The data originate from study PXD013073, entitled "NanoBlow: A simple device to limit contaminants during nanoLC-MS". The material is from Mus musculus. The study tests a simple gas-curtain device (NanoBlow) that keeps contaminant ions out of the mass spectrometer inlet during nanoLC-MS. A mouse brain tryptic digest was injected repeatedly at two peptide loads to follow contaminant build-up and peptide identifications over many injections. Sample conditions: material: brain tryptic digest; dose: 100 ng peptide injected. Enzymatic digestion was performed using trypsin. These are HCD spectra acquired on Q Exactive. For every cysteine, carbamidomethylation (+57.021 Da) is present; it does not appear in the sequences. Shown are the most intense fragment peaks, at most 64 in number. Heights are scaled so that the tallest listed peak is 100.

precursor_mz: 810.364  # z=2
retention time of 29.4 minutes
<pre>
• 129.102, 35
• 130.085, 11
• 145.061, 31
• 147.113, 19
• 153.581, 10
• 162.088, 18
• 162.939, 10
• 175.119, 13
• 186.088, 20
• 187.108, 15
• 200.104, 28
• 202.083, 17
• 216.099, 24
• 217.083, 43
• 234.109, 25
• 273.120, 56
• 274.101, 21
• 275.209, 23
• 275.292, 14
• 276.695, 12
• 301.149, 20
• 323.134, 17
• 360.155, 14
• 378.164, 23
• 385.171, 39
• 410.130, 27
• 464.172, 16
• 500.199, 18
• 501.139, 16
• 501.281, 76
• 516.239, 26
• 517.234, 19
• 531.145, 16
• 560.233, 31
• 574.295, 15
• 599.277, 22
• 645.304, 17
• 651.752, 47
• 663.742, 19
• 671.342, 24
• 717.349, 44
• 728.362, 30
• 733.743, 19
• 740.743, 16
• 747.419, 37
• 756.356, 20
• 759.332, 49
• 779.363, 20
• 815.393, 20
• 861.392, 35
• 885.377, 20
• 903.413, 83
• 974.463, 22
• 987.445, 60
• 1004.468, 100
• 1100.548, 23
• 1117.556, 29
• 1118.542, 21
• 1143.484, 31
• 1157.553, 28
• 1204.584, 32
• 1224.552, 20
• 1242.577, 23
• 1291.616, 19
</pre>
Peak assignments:
234.11,y(2)
378.16,y(4)
861.39,y(9)
200.10,b(2)
301.15,b(3)
516.24,b(6)
759.33,b(9)
1143.48,b(13)
1242.58,b(14)
216.10,y(2)-H2O
217.08,y(2)-NH3
273.12,y(3)-H2O
274.10,y(3)-NH3
360.16,y(4)-H2O
1224.55,b(14)-H2O
385.17,int(ADPT)
Peptide: AQTGSAGADPTADVSGQS 90%
PTMs: none
Intensity explained: 27%
Cleavages seen: 7 of 17
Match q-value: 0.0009
From protein: CLIP-associating protein 2 (Clasp2, Q8BRT1)
Protein positions: 1269-1286
Taxon: Mus musculus
Residues the ladder does not order: A1-Q2, G4-A6, G7-D9, P10-D13, S15-G16, Q17-S18
Probably mixed in: VDNSSLTGESEPQTR, 2+, precursor 810.37. Ions: y(1) 175.12, y(4) 501.28, y(6) 717.35, b(9) 903.41, y(9) 1004.47, y(10) 1117.56, y(11) 1204.58, y(12) 1291.62